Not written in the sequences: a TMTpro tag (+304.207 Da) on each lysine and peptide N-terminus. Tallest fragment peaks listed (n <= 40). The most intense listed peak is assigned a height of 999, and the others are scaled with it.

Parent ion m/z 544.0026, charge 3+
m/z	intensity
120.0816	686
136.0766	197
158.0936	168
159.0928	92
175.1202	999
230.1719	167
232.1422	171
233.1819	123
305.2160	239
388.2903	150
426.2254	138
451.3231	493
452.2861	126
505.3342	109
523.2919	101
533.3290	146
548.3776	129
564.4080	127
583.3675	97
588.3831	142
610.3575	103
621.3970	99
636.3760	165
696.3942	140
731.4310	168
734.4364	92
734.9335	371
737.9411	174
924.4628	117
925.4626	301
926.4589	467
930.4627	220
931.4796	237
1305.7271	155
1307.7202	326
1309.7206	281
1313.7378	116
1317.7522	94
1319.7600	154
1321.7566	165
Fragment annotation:
- 175.12: y1
- 533.33: b2
- 696.39: b3
- 621.40: b5^2
- 158.09: y1-NH3
- 505.33: a2
- 136.08: immonium Y
- 305.22: cleaved tag
Likeliest peptide: VEYIKVDR (99%)
Modified residues: only the fixed ones
Elemental formula: C62[13C]14H126N14[15N]4O20
Calculated monoisotopic mass: 1628.9747 Da
Share of listed intensity explained: 25%
Cleavages seen: 4 of 7
Protein's organism: Mus musculus
Neutral mass: 1628.986 Da

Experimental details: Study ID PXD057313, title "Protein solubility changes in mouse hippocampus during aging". Organism(s): Mus musculus. Recorded for this sample: run type: fraction series; material: hippocampus; fraction: 1. Digestion of the proteins employed trypsin. Instrument: Orbitrap Exploris 480; fragmentation: HCD.